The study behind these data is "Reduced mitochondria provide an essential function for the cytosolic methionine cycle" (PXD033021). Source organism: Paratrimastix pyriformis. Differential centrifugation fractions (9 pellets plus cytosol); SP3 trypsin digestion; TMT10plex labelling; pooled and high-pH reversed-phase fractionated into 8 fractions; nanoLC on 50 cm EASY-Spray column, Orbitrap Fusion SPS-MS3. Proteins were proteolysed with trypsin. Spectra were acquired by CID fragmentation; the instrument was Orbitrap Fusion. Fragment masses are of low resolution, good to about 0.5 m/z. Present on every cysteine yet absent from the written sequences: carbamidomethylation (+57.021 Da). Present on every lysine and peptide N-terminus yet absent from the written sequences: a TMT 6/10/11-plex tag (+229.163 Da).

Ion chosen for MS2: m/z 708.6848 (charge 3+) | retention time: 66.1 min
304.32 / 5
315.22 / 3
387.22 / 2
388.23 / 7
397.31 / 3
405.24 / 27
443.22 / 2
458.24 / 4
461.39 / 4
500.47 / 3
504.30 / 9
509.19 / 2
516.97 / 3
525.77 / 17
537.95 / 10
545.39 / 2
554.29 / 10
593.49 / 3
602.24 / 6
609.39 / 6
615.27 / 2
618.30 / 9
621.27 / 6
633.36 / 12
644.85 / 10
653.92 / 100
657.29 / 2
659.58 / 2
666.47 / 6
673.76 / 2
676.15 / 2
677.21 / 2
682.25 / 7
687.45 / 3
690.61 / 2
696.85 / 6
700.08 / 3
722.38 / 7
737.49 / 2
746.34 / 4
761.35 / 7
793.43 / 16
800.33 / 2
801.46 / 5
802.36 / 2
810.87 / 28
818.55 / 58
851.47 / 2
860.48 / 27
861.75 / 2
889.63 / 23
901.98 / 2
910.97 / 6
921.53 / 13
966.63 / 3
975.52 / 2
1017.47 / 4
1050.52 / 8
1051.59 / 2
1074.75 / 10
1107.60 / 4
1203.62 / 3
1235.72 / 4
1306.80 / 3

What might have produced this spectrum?
EVYTAQEGQAGQEVTER
Conf.: firm, 99%
Could also be: n/a

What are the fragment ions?
304.32: y2+, 387.22: y3-H2O+, 388.23: y3-NH3+, 405.24: y3+, 458.24: b2+, 504.30: y4+, 525.77: b7++, 537.95: y10++, 554.29: b8++, 602.24: y11++, 609.39: b9-H2O++, 618.30: b9++, 621.27: b3+, 633.36: y5+, 644.85: b10-H2O++, 653.92: b10++, 666.47: y12++, 722.38: b4+, 737.49: b12-H2O++, 746.34: b12++, 761.35: y6+, 793.43: b5+, 800.33: y7-H2O+, 810.87: b13++, 818.55: y7+, 851.47: b14-H2O++, 860.48: b14++, 889.63: y8+, 901.98: b15-H2O++, 910.97: b15++, 921.53: b6+, 966.63: b16-H2O++, 975.52: b16++, 1017.47: y9+, 1050.52: b7+, 1051.59: b7+ M+1, 1107.60: b8+, 1203.62: y11+, 1235.72: b9+, 1306.80: b10+

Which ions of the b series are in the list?
b2, b3, b4, b5, b6, b7, b8, b9, b10, b12, b13, b14, b15 and b16.

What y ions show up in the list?
y2, y3, y4, y5, y6, y7, y8, y9, y10, y11 and y12.